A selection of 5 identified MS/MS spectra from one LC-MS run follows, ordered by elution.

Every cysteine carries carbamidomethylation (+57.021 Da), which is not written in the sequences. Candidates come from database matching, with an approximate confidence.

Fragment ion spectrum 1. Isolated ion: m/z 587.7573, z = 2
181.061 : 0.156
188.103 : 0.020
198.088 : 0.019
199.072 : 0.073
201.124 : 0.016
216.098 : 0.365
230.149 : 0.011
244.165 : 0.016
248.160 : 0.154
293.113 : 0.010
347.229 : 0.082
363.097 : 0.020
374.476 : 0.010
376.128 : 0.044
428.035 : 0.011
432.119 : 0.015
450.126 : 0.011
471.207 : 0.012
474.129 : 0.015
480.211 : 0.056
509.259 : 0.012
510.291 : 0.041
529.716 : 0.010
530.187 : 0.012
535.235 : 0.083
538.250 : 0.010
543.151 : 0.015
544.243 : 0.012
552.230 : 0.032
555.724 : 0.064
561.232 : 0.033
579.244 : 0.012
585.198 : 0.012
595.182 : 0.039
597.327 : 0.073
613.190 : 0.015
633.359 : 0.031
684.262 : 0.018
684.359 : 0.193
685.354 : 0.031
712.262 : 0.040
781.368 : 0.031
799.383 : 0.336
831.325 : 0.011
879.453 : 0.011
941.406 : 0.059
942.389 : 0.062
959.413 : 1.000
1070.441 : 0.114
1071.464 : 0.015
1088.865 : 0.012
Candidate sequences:
* SQCDSSYVTK	very strong, 99%
Chemical formula: C47H75N13O20S | Cleavages seen: 8 of 9 | Protein match: Serine/threonine-protein kinase 26 (STK26, Q9P289)
What each peak is: 248.16 -> y2; 347.23 -> y3; 510.29 -> y4; 597.33 -> y5; 684.36 -> y6; 799.38 -> y7; 959.41 -> y8; 480.21 -> y8²⁺; 544.24 -> y9²⁺; 216.10 -> b2; 376.13 -> b3; 230.15 -> y2-H2O; 781.37 -> y7-H2O; 941.41 -> y8-H2O; 942.39 -> y8-NH3; 471.21 -> y8-H2O²⁺; 1070.44 -> y9-NH3; 535.24 -> y9-H2O²⁺; 198.09 -> b2-H2O; 199.07 -> b2-NH3; 474.13 -> b4-NH3; 188.10 -> a2; 579.24 -> prec-NH3²⁺; 201.12 -> int VT; 363.10 -> int CDS; 450.13 -> int CDSS

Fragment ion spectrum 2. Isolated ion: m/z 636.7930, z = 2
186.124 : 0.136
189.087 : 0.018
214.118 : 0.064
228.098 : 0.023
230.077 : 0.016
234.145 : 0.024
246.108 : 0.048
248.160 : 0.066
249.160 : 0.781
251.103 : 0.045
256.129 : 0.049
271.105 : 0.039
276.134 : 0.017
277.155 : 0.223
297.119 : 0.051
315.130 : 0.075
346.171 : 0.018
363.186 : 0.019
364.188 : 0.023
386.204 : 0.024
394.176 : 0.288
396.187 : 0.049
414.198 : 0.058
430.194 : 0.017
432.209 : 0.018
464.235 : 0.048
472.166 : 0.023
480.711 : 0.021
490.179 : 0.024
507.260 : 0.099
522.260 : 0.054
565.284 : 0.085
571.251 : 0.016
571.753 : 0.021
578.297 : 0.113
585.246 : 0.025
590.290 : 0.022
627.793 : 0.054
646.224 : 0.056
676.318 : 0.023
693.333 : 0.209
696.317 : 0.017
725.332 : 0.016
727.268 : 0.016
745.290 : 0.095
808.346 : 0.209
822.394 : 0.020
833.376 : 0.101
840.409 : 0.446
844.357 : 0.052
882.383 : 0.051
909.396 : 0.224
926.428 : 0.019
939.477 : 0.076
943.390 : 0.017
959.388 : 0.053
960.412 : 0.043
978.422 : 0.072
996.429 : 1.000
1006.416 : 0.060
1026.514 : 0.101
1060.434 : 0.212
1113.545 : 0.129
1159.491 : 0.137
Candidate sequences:
* LYSTDDAICSK	very strong, 99%
Chemical formula: C53H85N13O21S | Cleavages seen: 8 of 10 | Protein match: Nuclear pore complex protein Nup155 (NUP155, O75694)
What each peak is: 234.15 -> y2; 394.18 -> y3; 507.26 -> y4; 578.30 -> y5; 808.35 -> y7; 909.40 -> y8; 996.43 -> y9; 1159.49 -> y10; 277.16 -> b2; 364.19 -> b3; 978.42 -> y9-H2O; 571.25 -> y10-H2O²⁺; 249.16 -> a2; 627.79 -> prec-H2O²⁺; 189.09 -> int ST; 251.10 -> int YS; 571.75 -> y10-H2O²⁺ iso1

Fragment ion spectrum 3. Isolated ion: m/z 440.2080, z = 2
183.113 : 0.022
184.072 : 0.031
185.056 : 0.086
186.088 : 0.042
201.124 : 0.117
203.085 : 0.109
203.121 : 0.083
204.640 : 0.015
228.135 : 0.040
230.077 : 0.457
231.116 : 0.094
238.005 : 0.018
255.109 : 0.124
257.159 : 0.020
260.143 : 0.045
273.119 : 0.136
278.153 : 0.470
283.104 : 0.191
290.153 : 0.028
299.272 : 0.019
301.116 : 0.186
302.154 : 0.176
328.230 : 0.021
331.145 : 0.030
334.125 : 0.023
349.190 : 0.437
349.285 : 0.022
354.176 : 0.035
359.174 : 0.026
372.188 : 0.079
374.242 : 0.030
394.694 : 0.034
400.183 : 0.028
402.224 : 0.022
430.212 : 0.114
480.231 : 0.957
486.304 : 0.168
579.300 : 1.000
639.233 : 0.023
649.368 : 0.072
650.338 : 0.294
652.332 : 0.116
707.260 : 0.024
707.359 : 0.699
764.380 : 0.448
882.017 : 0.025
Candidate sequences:
* N[Deamidated]GGAVMAMK	very strong, 99%
Chemical formula: C35H62N10O12S2 | Cleavages seen: 7 of 8 | Protein match: Proteasome subunit beta type-3 (PSMB3, P49720)
What each peak is: 278.15 -> y2; 349.19 -> y3; 480.23 -> y4; 579.30 -> y5; 290.15 -> y5²⁺; 650.34 -> y6; 707.36 -> y7; 764.38 -> y8; 230.08 -> b3; 301.12 -> b4; 400.18 -> b5; 260.14 -> y2-H2O; 283.10 -> b4-H2O; 273.12 -> a4; 372.19 -> a5; 186.09 -> int GGA; 203.09 -> int MA; 203.12 -> int VM-CO; 228.14 -> int GAV; 231.12 -> int VM; 302.15 -> int AVM; 334.13 -> int MAM; 359.17 -> int GAVM

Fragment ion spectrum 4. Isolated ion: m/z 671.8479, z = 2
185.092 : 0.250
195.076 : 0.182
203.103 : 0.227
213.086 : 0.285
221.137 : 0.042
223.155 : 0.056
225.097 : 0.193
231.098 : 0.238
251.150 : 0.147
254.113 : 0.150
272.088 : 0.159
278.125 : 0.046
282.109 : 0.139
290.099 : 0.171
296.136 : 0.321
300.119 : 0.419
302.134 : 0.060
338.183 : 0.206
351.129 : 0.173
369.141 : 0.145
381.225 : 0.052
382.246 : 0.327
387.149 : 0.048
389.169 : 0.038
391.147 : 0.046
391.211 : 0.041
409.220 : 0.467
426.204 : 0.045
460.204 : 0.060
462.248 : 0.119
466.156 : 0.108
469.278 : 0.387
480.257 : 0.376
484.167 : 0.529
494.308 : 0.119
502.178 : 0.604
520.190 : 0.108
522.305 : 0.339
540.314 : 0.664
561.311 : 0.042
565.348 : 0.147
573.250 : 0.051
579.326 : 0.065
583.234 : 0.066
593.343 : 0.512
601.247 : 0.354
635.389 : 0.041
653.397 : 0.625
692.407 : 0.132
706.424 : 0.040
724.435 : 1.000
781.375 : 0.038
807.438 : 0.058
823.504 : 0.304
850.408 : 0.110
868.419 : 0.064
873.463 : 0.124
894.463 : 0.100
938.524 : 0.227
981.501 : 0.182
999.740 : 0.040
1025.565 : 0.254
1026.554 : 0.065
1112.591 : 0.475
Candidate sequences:
* ETSSDVALASHIL	very strong, 99%
Chemical formula: C57H95N15O22 | Cleavages seen: 9 of 12 | Protein match: DNA fragmentation factor subunit alpha (DFFA, O00273)
What each peak is: 382.25 -> y3; 469.28 -> y4; 540.31 -> y5; 653.40 -> y6; 724.44 -> y7; 823.50 -> y8; 938.52 -> y9; 1025.57 -> y10; 1112.59 -> y11; 231.10 -> b2; 520.19 -> b5; 522.31 -> y5-H2O; 635.39 -> y6-H2O; 706.42 -> y7-H2O; 213.09 -> b2-H2O; 300.12 -> b3-H2O; 387.15 -> b4-H2O; 502.18 -> b5-H2O; 601.25 -> b6-H2O; 203.10 -> a2; 223.16 -> int HI-CO; 225.10 -> int SH; 251.15 -> int HI; 272.09 -> int SSD-H2O; 278.13 -> int ASH-H2O; 290.10 -> int SSD; 296.14 -> int ASH; 302.13 -> int SDV; 338.18 -> int SHI; 389.17 -> int SSDV; 391.15 -> int TSSD; 409.22 -> int LASH

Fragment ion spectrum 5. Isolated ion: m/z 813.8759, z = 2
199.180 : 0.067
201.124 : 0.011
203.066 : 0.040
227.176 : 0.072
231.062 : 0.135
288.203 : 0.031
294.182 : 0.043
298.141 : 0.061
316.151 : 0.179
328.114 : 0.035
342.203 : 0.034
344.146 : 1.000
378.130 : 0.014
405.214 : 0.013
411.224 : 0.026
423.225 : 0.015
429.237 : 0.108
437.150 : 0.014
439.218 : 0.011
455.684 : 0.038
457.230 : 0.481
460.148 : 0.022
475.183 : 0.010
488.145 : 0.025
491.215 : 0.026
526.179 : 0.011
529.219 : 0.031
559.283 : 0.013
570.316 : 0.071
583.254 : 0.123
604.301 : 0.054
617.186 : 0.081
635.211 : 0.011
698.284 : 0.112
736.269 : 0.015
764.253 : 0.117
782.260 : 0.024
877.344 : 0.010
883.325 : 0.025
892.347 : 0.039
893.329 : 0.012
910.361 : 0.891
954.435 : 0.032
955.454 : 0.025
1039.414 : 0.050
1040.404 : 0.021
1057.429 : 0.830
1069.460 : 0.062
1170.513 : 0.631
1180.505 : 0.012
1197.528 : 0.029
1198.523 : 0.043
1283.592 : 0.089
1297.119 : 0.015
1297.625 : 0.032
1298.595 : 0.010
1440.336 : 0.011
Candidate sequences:
* DDLIIFPDDCEFK	very strong, 99%
Chemical formula: C73H107N15O25S | Cleavages seen: 9 of 12 | Protein match: Proteasomal ubiquitin receptor ADRM1 (ADRM1, Q16186)
What each peak is: 294.18 -> y2; 423.23 -> y3; 583.25 -> y4; 698.28 -> y5; 910.36 -> y7; 455.68 -> y7²⁺; 1057.43 -> y8; 529.22 -> y8²⁺; 1170.51 -> y9; 1283.59 -> y10; 231.06 -> b2; 344.15 -> b3; 457.23 -> b4; 570.32 -> b5; 405.21 -> y3-H2O; 892.35 -> y7-H2O; 893.33 -> y7-NH3; 1039.41 -> y8-H2O; 1040.40 -> y8-NH3; 439.22 -> b4-H2O; 203.07 -> a2; 316.15 -> a3; 429.24 -> a4; 199.18 -> int LI-CO; 227.18 -> int LI; 328.11 -> int PDD; 342.20 -> int DLI; 437.15 -> int CEF; 475.18 -> int FPDD; 488.15 -> int PDDC; 617.19 -> int PDDCE; 764.25 -> int PDDCEF

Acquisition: The biological material was derived from Homo sapiens. Fragmentation type: HCD.